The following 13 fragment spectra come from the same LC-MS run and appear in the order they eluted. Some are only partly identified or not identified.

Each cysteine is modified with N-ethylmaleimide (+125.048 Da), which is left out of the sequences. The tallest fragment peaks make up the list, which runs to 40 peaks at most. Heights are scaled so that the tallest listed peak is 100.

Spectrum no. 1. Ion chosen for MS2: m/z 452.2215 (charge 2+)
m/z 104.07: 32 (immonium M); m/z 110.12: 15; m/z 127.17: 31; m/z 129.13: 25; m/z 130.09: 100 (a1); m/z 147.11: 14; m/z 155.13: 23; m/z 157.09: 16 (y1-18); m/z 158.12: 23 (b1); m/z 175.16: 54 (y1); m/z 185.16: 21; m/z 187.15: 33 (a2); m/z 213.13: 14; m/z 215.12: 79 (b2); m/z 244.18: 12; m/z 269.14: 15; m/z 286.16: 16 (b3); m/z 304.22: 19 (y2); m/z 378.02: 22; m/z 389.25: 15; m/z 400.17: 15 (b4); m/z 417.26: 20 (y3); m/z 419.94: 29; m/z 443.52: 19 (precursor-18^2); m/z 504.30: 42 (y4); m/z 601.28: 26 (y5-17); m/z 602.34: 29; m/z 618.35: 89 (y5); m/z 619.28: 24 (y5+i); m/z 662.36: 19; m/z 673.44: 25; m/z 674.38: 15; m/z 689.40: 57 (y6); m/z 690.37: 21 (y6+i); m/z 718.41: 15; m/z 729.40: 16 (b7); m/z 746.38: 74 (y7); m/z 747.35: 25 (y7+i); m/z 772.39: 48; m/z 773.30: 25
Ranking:
- (+26.02)-MGANSLER	highly likely, 85%
Calculated mass: 902.4280 Da | Backbone bonds with an ion: 7 of 7 | Observed mass: 902.428 Da | Residues the ladder does not order: none

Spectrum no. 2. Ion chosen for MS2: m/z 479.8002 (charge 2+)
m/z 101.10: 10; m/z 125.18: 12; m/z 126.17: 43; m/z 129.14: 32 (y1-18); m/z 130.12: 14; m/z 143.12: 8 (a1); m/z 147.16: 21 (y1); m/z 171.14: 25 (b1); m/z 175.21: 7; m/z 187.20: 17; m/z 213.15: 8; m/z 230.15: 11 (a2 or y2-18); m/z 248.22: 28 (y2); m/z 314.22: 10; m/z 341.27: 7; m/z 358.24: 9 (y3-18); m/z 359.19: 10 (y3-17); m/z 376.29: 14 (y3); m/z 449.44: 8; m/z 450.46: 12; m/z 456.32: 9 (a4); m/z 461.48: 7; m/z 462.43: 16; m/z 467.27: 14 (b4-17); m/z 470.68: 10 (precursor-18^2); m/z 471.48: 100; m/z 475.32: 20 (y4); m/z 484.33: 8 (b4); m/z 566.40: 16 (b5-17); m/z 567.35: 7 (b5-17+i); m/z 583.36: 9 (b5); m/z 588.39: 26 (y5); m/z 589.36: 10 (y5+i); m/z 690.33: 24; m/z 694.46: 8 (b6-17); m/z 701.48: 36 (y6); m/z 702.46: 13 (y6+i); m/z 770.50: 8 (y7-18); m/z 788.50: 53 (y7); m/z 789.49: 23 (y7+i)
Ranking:
- (+42.01)-KSLLVQTK	highly likely, 90%
Calculated mass: 957.5859 Da | Backbone bonds with an ion: 7 of 7 | Observed mass: 957.586 Da | Residues the ladder does not order: none

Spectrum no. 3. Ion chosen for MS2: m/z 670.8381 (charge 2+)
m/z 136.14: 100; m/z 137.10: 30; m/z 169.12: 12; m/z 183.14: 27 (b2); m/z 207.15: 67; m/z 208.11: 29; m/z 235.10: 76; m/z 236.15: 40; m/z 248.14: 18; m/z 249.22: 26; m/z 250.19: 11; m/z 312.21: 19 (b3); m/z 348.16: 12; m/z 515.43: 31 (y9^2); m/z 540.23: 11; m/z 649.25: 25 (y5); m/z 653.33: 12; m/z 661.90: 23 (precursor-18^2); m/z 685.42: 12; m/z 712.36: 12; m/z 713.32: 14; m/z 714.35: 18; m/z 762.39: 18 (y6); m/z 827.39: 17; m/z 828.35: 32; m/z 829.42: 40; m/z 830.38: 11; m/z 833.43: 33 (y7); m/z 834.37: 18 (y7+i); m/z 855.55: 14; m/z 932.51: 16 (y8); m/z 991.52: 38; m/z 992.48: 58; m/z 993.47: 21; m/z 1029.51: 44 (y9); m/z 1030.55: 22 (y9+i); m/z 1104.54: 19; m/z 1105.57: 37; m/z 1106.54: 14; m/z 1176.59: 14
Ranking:
- (+26.02)-VGEPVALSEEER	more likely than not, 80%
Observed mass: 1339.662 Da

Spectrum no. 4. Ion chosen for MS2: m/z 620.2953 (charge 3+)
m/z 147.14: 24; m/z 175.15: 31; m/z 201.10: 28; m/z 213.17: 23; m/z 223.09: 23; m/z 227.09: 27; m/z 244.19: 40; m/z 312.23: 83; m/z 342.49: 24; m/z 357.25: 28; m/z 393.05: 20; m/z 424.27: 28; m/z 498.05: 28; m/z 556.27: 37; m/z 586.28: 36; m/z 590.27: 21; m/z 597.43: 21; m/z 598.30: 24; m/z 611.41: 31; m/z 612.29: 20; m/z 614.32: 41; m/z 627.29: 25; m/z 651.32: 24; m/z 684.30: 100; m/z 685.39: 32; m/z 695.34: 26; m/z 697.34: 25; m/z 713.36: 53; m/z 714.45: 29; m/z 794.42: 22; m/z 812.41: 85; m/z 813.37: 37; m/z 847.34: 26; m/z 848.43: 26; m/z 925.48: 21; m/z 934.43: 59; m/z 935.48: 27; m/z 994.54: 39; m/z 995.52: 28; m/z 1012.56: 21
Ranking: unassigned
Observed mass: 1857.864 Da

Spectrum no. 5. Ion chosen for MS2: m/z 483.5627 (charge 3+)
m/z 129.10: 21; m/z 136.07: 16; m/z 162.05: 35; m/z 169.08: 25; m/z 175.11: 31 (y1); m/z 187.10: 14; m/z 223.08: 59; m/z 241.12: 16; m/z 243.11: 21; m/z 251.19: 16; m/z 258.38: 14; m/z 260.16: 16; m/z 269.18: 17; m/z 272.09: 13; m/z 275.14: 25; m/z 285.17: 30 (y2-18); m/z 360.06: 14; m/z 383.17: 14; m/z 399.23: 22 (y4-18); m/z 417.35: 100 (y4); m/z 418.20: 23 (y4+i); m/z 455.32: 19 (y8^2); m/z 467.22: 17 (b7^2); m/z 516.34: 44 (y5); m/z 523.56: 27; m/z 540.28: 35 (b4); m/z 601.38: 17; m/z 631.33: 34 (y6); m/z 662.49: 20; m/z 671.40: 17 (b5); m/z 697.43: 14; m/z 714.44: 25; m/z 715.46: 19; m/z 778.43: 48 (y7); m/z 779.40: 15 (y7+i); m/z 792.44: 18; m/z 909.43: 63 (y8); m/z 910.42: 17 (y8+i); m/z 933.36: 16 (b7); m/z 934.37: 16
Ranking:
- (+42.01)-VNFHMFDVGGQR	highly likely, 85%
Calculated mass: 1447.6667 Da | Backbone bonds with an ion: 6 of 11 | Observed mass: 1447.666 Da | Residues the ladder does not order: V1-H4, G9-Q11

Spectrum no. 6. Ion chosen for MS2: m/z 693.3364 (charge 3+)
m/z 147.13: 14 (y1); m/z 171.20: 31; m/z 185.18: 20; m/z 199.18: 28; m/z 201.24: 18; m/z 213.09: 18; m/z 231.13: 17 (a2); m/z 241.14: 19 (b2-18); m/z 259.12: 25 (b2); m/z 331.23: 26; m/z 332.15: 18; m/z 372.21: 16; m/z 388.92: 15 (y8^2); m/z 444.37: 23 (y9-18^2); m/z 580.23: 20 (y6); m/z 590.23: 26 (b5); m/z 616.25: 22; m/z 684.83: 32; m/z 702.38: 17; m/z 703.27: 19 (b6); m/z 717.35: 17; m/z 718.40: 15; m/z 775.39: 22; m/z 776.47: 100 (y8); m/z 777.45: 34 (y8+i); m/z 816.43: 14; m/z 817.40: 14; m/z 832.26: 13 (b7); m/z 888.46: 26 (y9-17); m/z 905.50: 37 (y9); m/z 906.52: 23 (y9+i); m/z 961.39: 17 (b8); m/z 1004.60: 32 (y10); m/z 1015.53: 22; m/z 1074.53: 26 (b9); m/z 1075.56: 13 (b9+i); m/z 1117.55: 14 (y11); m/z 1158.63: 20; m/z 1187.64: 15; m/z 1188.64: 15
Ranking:
- (+42.01)-DTSEDIEELVEPVAAHGPK	highly likely, 90%
Calculated mass: 2076.9851 Da | Backbone bonds with an ion: 10 of 18 | From protein: 26S proteasome non-ATPase regulatory subunit 1 (PSMD1, Q99460) | Position in protein: 916-934 | Observed mass: 2076.987 Da | Residues the ladder does not order: D1-T2, S3-D5, P12-V13, A14-P18

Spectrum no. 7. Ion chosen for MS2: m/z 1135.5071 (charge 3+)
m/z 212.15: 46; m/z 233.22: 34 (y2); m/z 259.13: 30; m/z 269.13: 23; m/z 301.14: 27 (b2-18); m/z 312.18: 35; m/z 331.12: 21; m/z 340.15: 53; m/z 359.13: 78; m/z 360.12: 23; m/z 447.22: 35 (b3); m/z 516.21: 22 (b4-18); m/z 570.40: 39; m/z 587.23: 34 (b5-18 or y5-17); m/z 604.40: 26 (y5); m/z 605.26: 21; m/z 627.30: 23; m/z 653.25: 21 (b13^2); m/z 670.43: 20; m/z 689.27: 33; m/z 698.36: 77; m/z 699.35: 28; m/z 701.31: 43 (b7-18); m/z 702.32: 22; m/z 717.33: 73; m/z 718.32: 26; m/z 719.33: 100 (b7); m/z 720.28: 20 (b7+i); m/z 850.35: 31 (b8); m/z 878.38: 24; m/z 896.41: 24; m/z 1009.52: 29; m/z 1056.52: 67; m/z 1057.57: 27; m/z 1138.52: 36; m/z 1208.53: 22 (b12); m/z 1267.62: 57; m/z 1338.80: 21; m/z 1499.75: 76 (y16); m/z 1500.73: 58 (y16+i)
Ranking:
- (+42.01)-LYQSAGGMPGGM(+15.99)PGGFPGGGAPPSGGASSGPTIEEVD	about even, 40%
Observed mass: 3403.499 Da

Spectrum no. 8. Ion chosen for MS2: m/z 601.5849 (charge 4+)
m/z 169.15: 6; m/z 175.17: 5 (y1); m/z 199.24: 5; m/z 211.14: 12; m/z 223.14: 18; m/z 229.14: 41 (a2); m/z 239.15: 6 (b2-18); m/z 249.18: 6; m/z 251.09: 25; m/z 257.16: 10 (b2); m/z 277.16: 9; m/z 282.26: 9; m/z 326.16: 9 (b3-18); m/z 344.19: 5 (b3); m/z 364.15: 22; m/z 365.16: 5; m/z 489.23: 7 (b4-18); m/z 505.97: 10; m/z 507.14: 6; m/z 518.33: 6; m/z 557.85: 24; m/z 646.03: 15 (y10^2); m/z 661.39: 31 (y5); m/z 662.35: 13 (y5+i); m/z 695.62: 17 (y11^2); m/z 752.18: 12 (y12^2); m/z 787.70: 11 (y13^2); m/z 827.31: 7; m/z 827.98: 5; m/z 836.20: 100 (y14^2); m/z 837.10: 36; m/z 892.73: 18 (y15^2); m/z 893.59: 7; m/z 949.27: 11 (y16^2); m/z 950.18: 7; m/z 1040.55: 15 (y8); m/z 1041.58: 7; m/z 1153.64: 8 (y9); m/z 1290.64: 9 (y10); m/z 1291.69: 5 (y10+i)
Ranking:
- (+42.01)-TLSYLLPAIVHINHQPFLER	highly likely, 85%
Calculated mass: 2402.3111 Da | Backbone bonds with an ion: 13 of 19 | Observed mass: 2402.310 Da | Residues the ladder does not order: T1-L2, N13-Q15, P16-E19

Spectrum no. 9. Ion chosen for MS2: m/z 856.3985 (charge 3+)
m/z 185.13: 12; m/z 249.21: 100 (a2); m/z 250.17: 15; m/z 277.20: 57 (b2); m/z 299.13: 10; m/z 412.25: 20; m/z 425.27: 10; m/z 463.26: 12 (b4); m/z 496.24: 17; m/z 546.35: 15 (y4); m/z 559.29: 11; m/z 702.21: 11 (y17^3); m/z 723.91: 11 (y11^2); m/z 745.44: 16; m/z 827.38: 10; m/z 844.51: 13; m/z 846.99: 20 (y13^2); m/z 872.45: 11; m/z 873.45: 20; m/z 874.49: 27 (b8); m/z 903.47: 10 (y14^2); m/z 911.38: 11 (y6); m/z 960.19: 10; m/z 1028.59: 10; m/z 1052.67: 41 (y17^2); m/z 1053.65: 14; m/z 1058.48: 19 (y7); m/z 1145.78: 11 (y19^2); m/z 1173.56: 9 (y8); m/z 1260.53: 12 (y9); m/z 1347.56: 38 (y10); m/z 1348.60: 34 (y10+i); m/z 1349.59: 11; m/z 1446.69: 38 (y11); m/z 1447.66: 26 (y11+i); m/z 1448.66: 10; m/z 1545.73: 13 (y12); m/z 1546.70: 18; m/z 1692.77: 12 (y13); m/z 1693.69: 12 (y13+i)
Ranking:
- YLADPSNLFVVSSDFCHWGQR isolated at M+1	almost certain, 99%
Calculated mass: 2565.1747 Da | Backbone bonds with an ion: 12 of 20 | Observed mass: 2566.174 Da (M+1 peak) | Residues the ladder does not order: Y1-L2, A3-D4, P5-N7, C16-H17, W18-R21

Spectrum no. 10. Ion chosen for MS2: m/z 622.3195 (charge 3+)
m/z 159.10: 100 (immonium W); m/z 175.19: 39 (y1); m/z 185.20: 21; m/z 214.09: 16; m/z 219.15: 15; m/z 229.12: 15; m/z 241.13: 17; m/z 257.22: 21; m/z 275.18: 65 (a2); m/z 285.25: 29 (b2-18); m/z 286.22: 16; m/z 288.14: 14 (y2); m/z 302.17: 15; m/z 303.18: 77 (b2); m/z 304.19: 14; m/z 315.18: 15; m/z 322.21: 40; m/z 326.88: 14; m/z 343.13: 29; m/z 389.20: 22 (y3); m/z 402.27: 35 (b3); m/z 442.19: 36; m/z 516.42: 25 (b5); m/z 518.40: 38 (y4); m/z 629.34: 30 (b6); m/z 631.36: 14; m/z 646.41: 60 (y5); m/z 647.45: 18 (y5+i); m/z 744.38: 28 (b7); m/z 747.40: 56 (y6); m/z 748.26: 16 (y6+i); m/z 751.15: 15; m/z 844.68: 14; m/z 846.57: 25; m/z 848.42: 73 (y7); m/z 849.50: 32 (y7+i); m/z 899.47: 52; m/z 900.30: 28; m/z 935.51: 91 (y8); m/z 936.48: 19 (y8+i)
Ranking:
- (+42.01)-LFVGGLDWSTTQETLR	highly likely, 85%
Calculated mass: 1863.9367 Da | Backbone bonds with an ion: 13 of 15 | Observed mass: 1863.937 Da | Residues the ladder does not order: L1-F2

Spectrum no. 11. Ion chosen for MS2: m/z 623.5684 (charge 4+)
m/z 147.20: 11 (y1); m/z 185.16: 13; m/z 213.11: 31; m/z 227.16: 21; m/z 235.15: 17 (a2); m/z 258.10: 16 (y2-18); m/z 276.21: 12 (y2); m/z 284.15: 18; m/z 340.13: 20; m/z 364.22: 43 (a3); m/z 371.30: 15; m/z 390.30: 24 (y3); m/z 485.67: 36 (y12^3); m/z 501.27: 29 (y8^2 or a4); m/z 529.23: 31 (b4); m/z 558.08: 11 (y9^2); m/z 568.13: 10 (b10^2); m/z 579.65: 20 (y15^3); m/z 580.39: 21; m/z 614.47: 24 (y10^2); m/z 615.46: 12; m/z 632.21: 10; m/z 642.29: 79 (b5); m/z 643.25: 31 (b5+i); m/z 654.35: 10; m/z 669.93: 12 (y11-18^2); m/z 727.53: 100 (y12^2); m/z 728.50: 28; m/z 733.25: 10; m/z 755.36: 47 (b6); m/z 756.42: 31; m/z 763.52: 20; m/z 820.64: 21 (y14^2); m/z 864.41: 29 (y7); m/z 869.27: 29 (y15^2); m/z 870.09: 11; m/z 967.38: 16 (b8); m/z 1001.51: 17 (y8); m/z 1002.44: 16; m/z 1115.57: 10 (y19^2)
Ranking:
- N(+0.98)FEHLIPDAPELIHDFLVNEK	highly likely, 95%
Calculated mass: 2490.2431 Da | Backbone bonds with an ion: 15 of 20 | Observed mass: 2490.244 Da | Residues the ladder does not order: N1-F2, E3-H4, D15-V18

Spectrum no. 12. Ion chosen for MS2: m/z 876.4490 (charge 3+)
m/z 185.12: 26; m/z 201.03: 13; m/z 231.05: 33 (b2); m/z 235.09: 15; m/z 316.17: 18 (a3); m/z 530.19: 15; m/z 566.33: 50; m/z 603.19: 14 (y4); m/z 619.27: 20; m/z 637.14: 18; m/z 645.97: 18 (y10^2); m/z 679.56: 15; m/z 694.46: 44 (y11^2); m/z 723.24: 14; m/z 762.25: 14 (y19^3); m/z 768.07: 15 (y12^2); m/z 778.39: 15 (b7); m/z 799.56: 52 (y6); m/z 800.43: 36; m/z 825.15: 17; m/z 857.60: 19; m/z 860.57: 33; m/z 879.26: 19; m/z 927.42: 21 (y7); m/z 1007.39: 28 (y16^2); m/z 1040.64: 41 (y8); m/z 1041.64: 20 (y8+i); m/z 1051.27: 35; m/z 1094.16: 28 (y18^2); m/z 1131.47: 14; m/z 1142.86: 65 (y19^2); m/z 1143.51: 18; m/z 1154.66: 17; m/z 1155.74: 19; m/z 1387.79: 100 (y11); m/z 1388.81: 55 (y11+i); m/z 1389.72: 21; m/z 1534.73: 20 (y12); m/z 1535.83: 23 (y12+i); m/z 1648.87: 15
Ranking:
- N(+0.98)DIPSSYMALFPHLLQPVLWER	highly likely, 90%
Calculated mass: 2626.3254 Da | Backbone bonds with an ion: 12 of 21 | Observed mass: 2626.325 Da | Residues the ladder does not order: N1-D2, M8-L10, H13-L14, P17-V18, L19-R22

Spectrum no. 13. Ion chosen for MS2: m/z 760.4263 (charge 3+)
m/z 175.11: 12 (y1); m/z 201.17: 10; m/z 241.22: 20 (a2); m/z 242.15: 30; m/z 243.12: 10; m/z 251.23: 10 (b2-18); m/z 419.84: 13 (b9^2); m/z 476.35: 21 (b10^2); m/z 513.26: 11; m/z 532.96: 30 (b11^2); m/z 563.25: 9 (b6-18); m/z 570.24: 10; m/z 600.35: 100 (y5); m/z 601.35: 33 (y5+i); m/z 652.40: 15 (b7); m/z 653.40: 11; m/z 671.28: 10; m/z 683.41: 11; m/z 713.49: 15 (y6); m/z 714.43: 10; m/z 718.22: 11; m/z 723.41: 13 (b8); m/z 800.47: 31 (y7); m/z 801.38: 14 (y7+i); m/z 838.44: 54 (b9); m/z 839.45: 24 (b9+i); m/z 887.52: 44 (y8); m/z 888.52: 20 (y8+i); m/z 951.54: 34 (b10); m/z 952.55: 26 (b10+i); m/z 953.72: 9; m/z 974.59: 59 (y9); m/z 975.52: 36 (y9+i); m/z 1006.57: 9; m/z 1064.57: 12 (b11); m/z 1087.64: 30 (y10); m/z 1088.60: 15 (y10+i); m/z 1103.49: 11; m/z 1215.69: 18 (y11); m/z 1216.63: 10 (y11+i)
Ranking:
- (+42.01)-LLGPSAAADILQLSSSLPLQSR	less likely, 30%
Observed mass: 2278.257 Da

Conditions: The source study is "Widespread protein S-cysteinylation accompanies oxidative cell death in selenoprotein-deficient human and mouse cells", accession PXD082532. The study covers Homo sapiens and Mus musculus. Sample details: extract: in-gel tryptic digest. Proteins were subjected to digestion with trypsin. Acquisition: HCD on Orbitrap Fusion Lumos. Low-resolution MS/MS; allow 0.5 m/z on fragment masses.